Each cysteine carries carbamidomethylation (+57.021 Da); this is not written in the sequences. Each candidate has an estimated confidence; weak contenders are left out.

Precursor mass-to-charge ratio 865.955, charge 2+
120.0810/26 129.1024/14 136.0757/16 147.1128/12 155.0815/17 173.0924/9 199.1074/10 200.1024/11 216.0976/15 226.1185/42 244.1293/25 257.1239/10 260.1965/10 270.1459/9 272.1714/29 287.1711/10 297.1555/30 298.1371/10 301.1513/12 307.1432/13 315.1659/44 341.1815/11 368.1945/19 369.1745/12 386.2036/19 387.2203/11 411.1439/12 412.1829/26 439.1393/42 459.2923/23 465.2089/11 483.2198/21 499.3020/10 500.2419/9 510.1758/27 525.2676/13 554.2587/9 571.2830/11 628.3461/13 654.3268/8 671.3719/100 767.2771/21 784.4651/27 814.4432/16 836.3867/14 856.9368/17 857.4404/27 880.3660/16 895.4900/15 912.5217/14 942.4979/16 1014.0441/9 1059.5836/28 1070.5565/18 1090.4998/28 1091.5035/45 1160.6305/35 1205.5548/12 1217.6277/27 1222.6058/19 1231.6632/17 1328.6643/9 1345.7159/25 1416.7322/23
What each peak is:
147.1128  y_1
260.1965  y_2
459.2923  y_4
671.3719  y_6
912.5217  y_8
1059.5836  y_9
1160.6305  y_10
1231.6632  y_11
1345.7159  y_12
173.0924  b_2
244.1293  b_3
315.1659  b_4
386.2036  b_5
500.2419  b_6
571.2830  b_7
129.1024  y_1-H2O
895.4900  y_8-NH3
155.0815  b_2-H2O
226.1185  b_3-H2O
297.1555  b_4-H2O
368.1945  b_5-H2O
483.2198  b_6-NH3
554.2587  b_7-NH3
654.3268  b_8-H2O
287.1711  a_4
857.4404  precursor-NH3(2+)
200.1024  internal AQ
257.1239  internal AAN
412.1829  internal PDAQ
525.2676  internal PDAQI
120.0810  imm(F)
Peptide: ATAAANATFQLPDAQIK, secure, 99%
Modifications: none
Formula: C76H123N21O25
Theoretical neutral mass: 1729.8999 Da
Explained intensity: 54%
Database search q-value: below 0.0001
Precursor neutral mass: 1729.895 Da
Residues whose order the peaks leave open: A1-T2, Q10-L11, P12-D13, A14-Q15

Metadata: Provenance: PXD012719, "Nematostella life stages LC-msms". This one is from Nematostella vectensis. Proteolysis: trypsin. For these measurements the instrument was Q Exactive and fragmentation was done by HCD.